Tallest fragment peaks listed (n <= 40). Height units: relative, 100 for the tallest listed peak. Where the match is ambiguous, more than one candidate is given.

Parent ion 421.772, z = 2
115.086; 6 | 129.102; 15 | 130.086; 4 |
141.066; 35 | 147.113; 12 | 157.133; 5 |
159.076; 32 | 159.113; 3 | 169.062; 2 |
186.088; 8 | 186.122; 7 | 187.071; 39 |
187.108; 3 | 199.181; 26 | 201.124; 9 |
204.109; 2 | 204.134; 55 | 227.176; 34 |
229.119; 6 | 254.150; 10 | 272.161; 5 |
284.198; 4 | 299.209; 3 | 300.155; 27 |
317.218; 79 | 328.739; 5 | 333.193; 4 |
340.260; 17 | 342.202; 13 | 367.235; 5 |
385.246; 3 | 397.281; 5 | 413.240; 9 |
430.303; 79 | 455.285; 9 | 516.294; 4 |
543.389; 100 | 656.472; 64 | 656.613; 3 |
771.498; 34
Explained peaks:
  543.389 y5
  430.303 y4
  317.218 y3
  656.472 y6
  204.134 y2
  187.071 b2
  771.498 y7
  227.176 internal IL
  159.076 a2
  300.155 b3
  199.181 internal IL-CO
  340.260 internal ILI
  129.102 y1-H2O
  342.202 internal DIL
  147.113 y1
  455.285 internal DILI
  413.240 b4
  201.124 internal DI-CO
  186.122 y2-H2O
  229.119 internal DI
  272.161 a3
  328.739 y6 2+
  397.281 internal LILG
  130.086 y1-NH3
  284.198 internal ILG
  187.108 y2-NH3
  385.246 a4
  299.209 y3-H2O
  169.062 b2-H2O
Suggested sequence: ADILILGK
Assignment confidence: near certain, 99%
Modified residues: none
Theoretical neutral mass: 841.5273 Da
Matched intensity: 89%
Protein's organism: Cellulophaga lytica
Neutral mass: 841.529 Da
Order not shown by the fragments: none

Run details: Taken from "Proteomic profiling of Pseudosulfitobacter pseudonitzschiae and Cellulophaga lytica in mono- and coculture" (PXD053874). The study's record names Cellulophaga lytica and Pseudosulfitobacter pseudonitzschiae. Proteins were proteolysed with trypsin. Instrument = Orbitrap Exploris 480; fragmentation = HCD.